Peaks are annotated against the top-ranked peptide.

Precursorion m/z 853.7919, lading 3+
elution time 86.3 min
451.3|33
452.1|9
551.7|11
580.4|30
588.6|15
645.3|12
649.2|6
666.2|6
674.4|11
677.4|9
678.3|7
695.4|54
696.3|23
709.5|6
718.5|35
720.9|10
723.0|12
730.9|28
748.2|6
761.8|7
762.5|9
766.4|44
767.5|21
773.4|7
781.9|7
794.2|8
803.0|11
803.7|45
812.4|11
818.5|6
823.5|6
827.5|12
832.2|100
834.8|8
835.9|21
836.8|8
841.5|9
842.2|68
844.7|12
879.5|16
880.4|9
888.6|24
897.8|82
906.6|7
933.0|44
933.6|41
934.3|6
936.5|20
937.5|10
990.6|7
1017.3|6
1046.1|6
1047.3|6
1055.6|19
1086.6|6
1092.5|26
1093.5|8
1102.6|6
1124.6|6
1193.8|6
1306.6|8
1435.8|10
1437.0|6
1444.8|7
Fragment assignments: 451.3 y1 +K[+304.2071] | 580.4 y2 +E | 695.4 y3 +D | 766.4 y4 +A | 879.5 y5 +L | 936.5 y6 +G | 1124.6 y8 +ST | 827.5 y13^2+ | 649.2 b3 +[+304.2071]-SEQ | 906.6 b6 +SGL | 1092.5 b8 +SV | 1193.8 b9 +T | 1306.6 b10 +L | 1435.8 b11 +E | 718.5 b11^2+ | 761.8 b12^2+ +S | 812.4 b13^2+ +T | 897.8 b15^2+ +GL | 933.0 b16^2+ +A | 990.6 b17^2+ +D | 677.4 y3-H2O | 818.5 y13-H2O^2+ | 588.6 b9-H2O^2+ | 709.5 b11-H2O^2+ | 803.7 b13-H2O^2+ | 832.2 b14-H2O^2+ | 1046.1 b18-H2O^2+ | 888.6 b15-H2O^2+ or b6-H2O | 696.3 y3 isotope | 767.5 y4 isotope | 880.4 y5 isotope | 937.5 y6 isotope | 1093.5 b8 isotope | 1437.0 b11 isotope
Candidate: [+304.2071]-SEQSGLSVTLESTGLADEK[+304.2071]
Estimated probability: 99%
Modifications: a TMTpro tag on the N-terminus and a TMTpro tag on K19; Formula: C96[13C]14H185N23[15N]4O41; Error: -1.3 ppm; Residues the ladder does not order: S1-Q3, S4-L6, S7-V8

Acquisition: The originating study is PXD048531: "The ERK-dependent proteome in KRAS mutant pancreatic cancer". Sample from Homo sapiens. The study maps ERK-dependent protein and phosphosite changes in KRAS mutant pancreatic cancer cell lines treated with the selective ERK1/2 inhibitor SCH772984 or DMSO for 1 and 24 h. Each cell line forms one TMTpro 16-plex set (quadruplicates per condition and time), fractionated by high-pH reversed phase and analysed for global proteome and Fe-NTA/TiO2-enriched phosphoproteome. Sample details: material: cultured cells; health: pancreatic ductal adenocarcinoma (KRAS mutant); extract: total peptides (global proteome); multiplexed conditions: SCH772984 1 uM vs vehicle (DMSO), 1 h and 24 h; fraction: 15. Digestion protease: trypsin. Measured on Orbitrap Fusion Lumos (CID). Low-resolution MS/MS; allow 0.5 m/z on fragment masses.